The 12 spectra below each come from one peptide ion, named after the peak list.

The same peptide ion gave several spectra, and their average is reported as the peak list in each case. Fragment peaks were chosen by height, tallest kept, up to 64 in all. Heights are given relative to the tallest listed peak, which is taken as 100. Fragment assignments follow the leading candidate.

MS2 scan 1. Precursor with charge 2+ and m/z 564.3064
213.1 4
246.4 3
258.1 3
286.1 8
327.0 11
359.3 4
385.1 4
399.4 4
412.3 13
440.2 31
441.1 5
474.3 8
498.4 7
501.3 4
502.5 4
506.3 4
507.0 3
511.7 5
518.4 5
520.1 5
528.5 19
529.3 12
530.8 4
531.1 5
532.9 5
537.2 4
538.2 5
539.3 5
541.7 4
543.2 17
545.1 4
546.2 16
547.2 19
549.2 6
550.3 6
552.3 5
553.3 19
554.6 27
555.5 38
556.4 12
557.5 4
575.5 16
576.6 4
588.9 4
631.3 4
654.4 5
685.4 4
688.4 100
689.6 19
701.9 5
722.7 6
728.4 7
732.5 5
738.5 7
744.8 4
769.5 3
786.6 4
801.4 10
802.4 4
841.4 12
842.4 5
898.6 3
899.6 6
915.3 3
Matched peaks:
mz,ion
359.3,y3 +IAR
474.3,y4 +D
575.5,y5 +T
688.4,y6 +I
801.4,y7 +I
213.1,b2 +DP
327.0,b3 +N
440.2,b4 +I
553.3,b5 +I
654.4,b6 +T
769.5,b7 +D
898.6,y8-NH3
412.3,a4
555.5,precursor-H2O^2
441.1,b4 13C
576.6,y5 13C
689.6,y6 13C
802.4,y7 13C
What it could be: {"DPNIITDIAR": "99%"}
Monoisotopic mass: 1126.5982 Da

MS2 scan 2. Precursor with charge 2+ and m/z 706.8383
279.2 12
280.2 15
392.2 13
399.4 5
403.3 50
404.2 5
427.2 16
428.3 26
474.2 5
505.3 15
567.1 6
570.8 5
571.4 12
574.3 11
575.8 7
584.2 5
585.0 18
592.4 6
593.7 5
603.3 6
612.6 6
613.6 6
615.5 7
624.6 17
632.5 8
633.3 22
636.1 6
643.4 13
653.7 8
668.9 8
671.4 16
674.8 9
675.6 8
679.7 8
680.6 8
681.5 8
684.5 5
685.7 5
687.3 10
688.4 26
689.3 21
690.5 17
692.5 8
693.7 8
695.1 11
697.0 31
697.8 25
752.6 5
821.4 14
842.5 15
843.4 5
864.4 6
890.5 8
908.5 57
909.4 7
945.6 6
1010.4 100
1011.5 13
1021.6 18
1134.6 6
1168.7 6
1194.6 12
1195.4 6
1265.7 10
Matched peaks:
mz,ion
403.3,y4
474.2,y5 +A
571.4,y6 +P
821.4,y8 +LH
908.5,y9 +S
1021.6,y10 +L
1168.7,y11 +F
585.0,y11^2
392.2,b3 +DEF
505.3,b4 +L
592.4,b5 +S
842.5,b7 +LH
1010.4,b9 +PA
1194.6,b11 +PS
1265.7,b12 +A
890.5,y9-H2O
574.3,b5-H2O
687.3,b6-H2O
404.2,y4 13C
843.4,b7 13C
909.4,y9 13C
1011.5,b9 13C
1195.4,b11 13C
What it could be: {"DEFLSLHPAPSAE": "99%"}
Monoisotopic mass: 1411.6620 Da

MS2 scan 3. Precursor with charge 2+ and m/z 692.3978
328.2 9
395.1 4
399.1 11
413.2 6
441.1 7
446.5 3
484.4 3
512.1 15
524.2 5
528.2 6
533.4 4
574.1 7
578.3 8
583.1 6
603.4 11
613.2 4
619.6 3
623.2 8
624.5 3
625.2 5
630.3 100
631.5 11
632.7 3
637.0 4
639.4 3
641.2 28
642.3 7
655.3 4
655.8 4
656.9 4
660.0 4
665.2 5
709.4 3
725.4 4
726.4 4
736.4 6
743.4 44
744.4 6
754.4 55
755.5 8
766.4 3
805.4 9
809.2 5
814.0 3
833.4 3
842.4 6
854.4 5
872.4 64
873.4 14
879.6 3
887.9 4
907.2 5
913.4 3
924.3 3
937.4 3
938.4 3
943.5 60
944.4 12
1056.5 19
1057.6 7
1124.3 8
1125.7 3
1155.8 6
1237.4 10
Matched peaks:
mz,ion
533.4,y4
630.3,y5 +P
743.4,y6 +I
872.4,y7 +E
943.5,y8 +A
1056.5,y9 +L
578.3,y10^2 +V
328.2,b3 +IDV
441.1,b4 +L
512.1,b5 +A
641.2,b6 +E
754.4,b7 +I
1237.4,b11
725.4,y6-H2O
854.4,y7-H2O
623.2,b6-H2O
736.4,b7-H2O
833.4,b8-H2O
413.2,a4
642.3,b6 13C
744.4,y6 13C
755.5,b7 13C
873.4,y7 13C
944.4,y8 13C
1057.6,y9 13C
What it could be: {"IDVLAEIPSWLK": "99%"}
Monoisotopic mass: 1382.7810 Da

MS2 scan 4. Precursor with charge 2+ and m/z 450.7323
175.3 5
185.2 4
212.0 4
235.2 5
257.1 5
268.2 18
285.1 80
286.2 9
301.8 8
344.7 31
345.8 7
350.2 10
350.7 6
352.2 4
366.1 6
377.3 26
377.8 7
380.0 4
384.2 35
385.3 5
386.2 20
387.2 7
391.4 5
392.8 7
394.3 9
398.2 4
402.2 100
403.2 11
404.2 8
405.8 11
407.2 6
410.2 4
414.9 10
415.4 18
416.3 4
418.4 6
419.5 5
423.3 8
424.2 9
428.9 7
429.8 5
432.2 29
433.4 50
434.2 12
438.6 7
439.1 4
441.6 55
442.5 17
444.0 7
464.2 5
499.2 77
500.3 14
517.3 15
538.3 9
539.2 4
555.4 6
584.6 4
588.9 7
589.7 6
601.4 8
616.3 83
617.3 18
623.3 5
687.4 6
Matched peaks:
mz,ion
402.2,y4
517.3,y5 +D
616.3,y6 +V
377.3,y7^2 +H
285.1,b2 +FH
384.2,b3 +V
499.2,b4 +D
366.1,b3-H2O
257.1,a2
441.6,precursor-H2O^2
385.3,b3 13C
403.2,y4 13C
500.3,b4 13C
617.3,y6 13C
What it could be: {"FHVDPTGK": "99%"}
Monoisotopic mass: 899.4501 Da

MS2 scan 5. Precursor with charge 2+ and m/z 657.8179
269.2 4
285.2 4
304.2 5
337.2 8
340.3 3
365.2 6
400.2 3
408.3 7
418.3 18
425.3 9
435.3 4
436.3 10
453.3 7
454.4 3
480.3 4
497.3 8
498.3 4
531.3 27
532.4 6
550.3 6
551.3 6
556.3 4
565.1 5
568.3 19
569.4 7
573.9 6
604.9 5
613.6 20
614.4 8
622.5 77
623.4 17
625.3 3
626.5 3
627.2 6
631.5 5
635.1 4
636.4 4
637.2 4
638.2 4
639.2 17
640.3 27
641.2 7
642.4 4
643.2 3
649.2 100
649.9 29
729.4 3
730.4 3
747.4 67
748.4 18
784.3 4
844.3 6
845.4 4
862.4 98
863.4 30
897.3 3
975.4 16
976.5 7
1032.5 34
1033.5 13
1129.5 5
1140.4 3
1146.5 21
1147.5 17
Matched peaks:
mz,ion
304.2,y2 +ER
418.3,y3 +N
531.3,y4 +L
747.4,y6 +SE
862.4,y7 +D
975.4,y8 +L
1032.5,y9 +G
1146.5,y10 +N
573.9,y10^2
622.5,y11^2 +P
340.3,b4
453.3,b5 +L
568.3,b6 +D
784.3,b8 +SE
897.3,b9 +L
1140.4,b11 +NE
400.2,y3-H2O
729.4,y6-H2O
730.4,y6-NH3
844.3,y7-H2O
1129.5,y10-NH3
435.3,b5-H2O
436.3,b5-NH3
550.3,b6-H2O
551.3,b6-NH3
425.3,a5
649.2,precursor-H2O^2
532.4,y4 13C
569.4,b6 13C
748.4,y6 13C
863.4,y7 13C
976.5,y8 13C
1033.5,y9 13C
1147.5,y10 13C
What it could be: {"APNGLDSELNER": "99%"}
Monoisotopic mass: 1313.6212 Da

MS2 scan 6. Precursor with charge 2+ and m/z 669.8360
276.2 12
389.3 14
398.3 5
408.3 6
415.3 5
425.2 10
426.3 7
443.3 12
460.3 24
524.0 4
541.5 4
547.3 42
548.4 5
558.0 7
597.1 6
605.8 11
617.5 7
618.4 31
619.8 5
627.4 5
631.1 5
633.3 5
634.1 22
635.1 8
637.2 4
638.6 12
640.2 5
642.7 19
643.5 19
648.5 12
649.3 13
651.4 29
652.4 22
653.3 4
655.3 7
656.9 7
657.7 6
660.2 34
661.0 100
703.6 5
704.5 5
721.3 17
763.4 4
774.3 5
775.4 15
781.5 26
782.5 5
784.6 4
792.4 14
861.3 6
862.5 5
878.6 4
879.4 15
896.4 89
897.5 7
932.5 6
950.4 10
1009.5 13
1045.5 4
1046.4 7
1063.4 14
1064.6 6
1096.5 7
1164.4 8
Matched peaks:
mz,ion
276.2,y2 +TR
389.3,y3 +L
460.3,y4 +A
547.3,y5 +S
618.4,y6 +A
781.5,y7 +Y
896.4,y8 +D
1009.5,y9 +L
1096.5,y10 +S
605.8,y11^2 +N
721.3,b7
792.4,b8 +A
879.4,b9 +S
950.4,b10 +A
1063.4,b11 +L
763.4,y7-H2O
425.2,b5-H2O
774.3,b8-H2O
775.4,b8-NH3
861.3,b9-H2O
932.5,b10-H2O
1045.5,b11-H2O
1046.4,b11-NH3
415.3,a5
443.3,b5 or y4-NH3
661.0,precursor-H2O^2
548.4,y5 13C
782.5,y7 13C
897.5,y8 13C
1064.6,b11 13C
What it could be: {"GANSLDYASALTR": "99%"}
Monoisotopic mass: 1337.6575 Da

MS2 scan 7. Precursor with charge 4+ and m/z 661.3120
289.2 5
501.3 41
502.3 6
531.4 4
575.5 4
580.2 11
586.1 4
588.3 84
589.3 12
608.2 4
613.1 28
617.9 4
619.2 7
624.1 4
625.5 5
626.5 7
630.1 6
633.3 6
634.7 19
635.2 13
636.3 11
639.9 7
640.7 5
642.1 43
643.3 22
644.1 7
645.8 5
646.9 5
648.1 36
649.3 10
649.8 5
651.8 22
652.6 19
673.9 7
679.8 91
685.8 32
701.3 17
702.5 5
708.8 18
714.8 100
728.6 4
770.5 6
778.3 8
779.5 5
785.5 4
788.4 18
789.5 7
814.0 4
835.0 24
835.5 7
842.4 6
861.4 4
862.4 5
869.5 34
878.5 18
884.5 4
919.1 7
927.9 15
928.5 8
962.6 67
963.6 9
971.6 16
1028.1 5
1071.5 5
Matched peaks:
mz,ion
289.2,y2 +NR
501.3,y4 +PD
588.3,y5 +S
701.3,y6 +I
788.4,y7 +S
651.8,y12^2
778.3,b14^2
835.0,b15^2 +L
878.5,b16^2 +S
927.9,b17^2 +V
971.6,b18^2 +S
648.1,b18^3
1028.1,b19^2 +I
685.8,b19^3
1071.5,b20^2 +S
714.8,b20^3
962.6,b18-H2O^2
869.5,b16-H2O^2 or y8-H2O
502.3,y4 13C
589.3,y5 13C
789.5,y7 13C
What it could be: {"GEC[Carbamidomethyl]THQFVGHTSDVLSVSISPDNR": "99%"}
Monoisotopic mass: 2641.2191 Da

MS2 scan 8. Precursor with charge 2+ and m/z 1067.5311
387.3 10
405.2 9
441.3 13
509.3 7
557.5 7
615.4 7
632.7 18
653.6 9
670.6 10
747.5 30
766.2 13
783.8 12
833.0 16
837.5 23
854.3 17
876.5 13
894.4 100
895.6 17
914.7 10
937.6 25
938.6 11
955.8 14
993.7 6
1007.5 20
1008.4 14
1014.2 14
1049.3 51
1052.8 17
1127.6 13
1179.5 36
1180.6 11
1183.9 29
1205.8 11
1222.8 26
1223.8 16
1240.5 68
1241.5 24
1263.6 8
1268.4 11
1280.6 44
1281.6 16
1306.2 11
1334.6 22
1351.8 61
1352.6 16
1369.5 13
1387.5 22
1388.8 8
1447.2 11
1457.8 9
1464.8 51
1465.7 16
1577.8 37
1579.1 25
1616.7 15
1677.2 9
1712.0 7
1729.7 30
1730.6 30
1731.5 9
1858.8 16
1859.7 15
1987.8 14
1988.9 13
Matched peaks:
mz,ion
405.2,y3 +EEK
747.5,y6 +DNI
894.4,y7 +F
1007.5,y8 +I
1179.5,y10 +DG
1280.6,y11 +T
1351.8,y12 +A
1464.8,y13 +L
1577.8,y14 +I
557.5,b5
854.3,b8 +ILA
1127.6,b11 +TDG
1240.5,b12 +I
1387.5,b13 +F
1616.7,b15 +DN
1729.7,b16 +I
1858.8,b17 +E
1987.8,b18 +E
387.3,y3-H2O
615.4,y5-NH3
876.5,y7-H2O
1263.6,y11-NH3
1334.6,y12-NH3
441.3,b4-NH3
766.2,b7-NH3
837.5,b8-NH3
937.6,b9-H2O
1712.0,b16-H2O
895.6,y7 13C
938.6,b9-H2O 13C
1008.4,y8 13C
1180.6,y10 13C
1241.5,b12 13C
1281.6,y11 13C
1465.7,y13 13C
1730.6,b16 13C
1859.7,b17 13C
1988.9,b18 13C
What it could be: {"DNDLVILATDGIFDNIEEK": "99%"}
Monoisotopic mass: 2133.0477 Da

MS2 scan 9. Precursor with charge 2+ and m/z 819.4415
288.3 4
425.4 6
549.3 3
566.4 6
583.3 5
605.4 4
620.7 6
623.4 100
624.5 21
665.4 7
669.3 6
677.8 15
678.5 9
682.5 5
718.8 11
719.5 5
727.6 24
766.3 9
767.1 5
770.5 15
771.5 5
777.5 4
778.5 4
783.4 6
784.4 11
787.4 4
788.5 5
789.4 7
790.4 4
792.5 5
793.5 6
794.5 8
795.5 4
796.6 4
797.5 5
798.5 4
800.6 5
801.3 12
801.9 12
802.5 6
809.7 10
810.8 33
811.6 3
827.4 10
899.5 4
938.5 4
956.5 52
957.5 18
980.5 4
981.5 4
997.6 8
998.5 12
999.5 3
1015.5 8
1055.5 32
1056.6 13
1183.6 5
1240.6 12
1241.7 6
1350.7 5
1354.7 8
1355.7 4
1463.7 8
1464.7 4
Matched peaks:
mz,ion
288.3,y2 +LR
623.4,y5 +PTH
770.5,y6 +F
827.4,y7 +G
956.5,y8 +E
1055.5,y9 +V
1183.6,y10 +Q
1240.6,y11 +G
1354.7,y12 +N
677.8,y12^2
727.6,y13^2 +V
784.4,y14^2 +I
583.3,b6
682.5,b7 +V
1015.5,b10 +EGF
1350.7,b13 +PTH
1463.7,b14 +L
605.4,y5-H2O
938.5,y8-H2O
566.4,b6-NH3
665.4,b7-NH3
793.5,b8-H2O
794.5,b8-NH3
997.6,b10-H2O
998.5,b10-NH3
783.4,a8
810.8,precursor-H2O^2
624.5,y5 13C
771.5,y6 13C
795.5,b8-NH3 13C
957.5,y8 13C
999.5,b10-NH3 13C
1056.6,y9 13C
1241.7,y11 13C
1355.7,y12 13C
1464.7,b14 13C
What it could be: {"AIVNGQVEGFPTHLR": "99%"}
Monoisotopic mass: 1636.8685 Da

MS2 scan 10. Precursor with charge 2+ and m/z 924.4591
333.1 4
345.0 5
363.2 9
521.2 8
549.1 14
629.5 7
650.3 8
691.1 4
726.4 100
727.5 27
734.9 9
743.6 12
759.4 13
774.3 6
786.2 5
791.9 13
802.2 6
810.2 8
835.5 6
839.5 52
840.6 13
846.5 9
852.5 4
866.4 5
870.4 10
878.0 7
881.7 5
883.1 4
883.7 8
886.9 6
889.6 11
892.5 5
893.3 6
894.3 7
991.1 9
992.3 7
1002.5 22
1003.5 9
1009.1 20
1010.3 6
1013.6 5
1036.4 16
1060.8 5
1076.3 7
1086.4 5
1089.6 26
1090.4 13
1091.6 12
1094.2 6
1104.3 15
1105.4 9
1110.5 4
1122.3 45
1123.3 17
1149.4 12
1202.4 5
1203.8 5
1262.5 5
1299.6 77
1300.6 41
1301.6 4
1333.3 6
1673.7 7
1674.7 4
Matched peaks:
mz,ion
629.5,y5
726.4,y6 +P
839.5,y7 +L
1002.5,y8 +Y
1089.6,y9 +S
1299.6,y11 +PL
650.3,y11^2
743.6,y12^2 +W
363.2,b3 +C[Carbamidomethyl]SD
549.1,b4 +W
759.4,b6 +PL
846.5,b7 +S
1122.3,b9 +YL
1673.7,b14
791.9,y13-H2O^2
835.5,y14-H2O^2
345.0,b3-H2O
1104.3,b9-H2O
521.2,a4
727.5,y6 13C
840.6,y7 13C
1003.5,y8 13C
1090.4,y9 13C
1105.4,b9-H2O 13C
1123.3,b9 13C
1300.6,y11 13C
1674.7,b14 13C
What it could be: {"C[Carbamidomethyl]SDWPLSYLPNQVIR": "99%"}
Monoisotopic mass: 1846.9036 Da

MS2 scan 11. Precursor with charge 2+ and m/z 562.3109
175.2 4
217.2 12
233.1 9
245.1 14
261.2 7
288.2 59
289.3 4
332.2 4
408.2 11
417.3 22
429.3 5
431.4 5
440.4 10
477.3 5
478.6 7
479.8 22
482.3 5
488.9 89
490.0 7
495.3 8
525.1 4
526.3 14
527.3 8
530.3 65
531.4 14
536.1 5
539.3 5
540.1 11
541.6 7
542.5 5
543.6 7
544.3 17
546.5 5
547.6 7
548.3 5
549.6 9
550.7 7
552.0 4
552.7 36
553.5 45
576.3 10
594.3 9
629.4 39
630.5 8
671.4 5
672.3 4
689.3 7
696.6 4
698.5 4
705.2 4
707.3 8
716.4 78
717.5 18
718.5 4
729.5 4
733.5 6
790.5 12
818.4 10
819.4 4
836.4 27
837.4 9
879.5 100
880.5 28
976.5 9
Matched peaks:
mz,ion
175.2,y1 +R
288.2,y2 +I
417.3,y3 +E
530.3,y4 +L
629.4,y5 +V
716.4,y6 +S
879.5,y7 +Y
440.4,y7^2
976.5,y8 +P
488.9,y8^2
245.1,b2 +FP
408.2,b3 +Y
495.3,b4 +S
594.3,b5 +V
707.3,b6 +L
836.4,b7 +E
698.5,y6-H2O
479.8,y8-H2O^2
477.3,b4-H2O
576.3,b5-H2O
689.3,b6-H2O
818.4,b7-H2O
217.2,a2
553.5,precursor-H2O^2
531.4,y4 13C
630.5,y5 13C
717.5,y6 13C
819.4,b7-H2O 13C
837.4,b7 13C
880.5,y7 13C
What it could be: {"FPYSVLEIR": "99%"}
Monoisotopic mass: 1122.6073 Da

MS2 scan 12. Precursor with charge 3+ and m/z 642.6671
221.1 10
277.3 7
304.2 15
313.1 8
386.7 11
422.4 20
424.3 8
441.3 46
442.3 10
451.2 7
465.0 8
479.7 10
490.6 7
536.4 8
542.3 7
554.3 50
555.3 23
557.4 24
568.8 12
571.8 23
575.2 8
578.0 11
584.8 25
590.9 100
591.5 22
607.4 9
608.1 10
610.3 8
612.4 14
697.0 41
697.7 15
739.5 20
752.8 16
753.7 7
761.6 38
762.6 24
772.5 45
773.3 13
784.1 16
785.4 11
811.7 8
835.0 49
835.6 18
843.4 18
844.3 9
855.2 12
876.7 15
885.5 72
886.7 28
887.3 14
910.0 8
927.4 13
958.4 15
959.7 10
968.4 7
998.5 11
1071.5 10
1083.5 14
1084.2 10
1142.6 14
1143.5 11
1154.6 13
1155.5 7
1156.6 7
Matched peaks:
mz,ion
304.2,y2 +ER
441.3,y3 +H
221.1,y3^2
554.3,y4 +L
313.1,y5^2 +A
772.5,y6 +F
386.7,y6^2
843.4,y7 +A
422.4,y7^2
958.4,y8 +D
479.7,y8^2
1071.5,y9 +L
536.4,y9^2
1142.6,y10 +A
571.8,y10^2
697.0,y12^2 +HI
761.6,y13^2 +E
835.0,y14^2 +F
885.5,y15^2 +T
590.9,y15^3
968.4,b9
1083.5,b10 +D
542.3,b10^2
1154.6,b11 +A
578.0,b11^2
424.3,y3-NH3
607.4,y5-H2O
568.8,b11-H2O^2
584.8,b16^3 or y15-H2O^3
876.7,b16^2 or y15-H2O^2
442.3,y3 13C
555.3,y4 13C
844.3,y7 13C
1143.5,y10 13C
1155.5,b11 13C
What it could be: {"GVTFEHIALDAFALHER": "99%"}
Monoisotopic mass: 1924.9795 Da

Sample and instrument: Sample organism: Schizosaccharomyces pombe. The peptide ions were fragmented by CID. Fragments were measured at unit resolution, so match them within 0.5 m/z.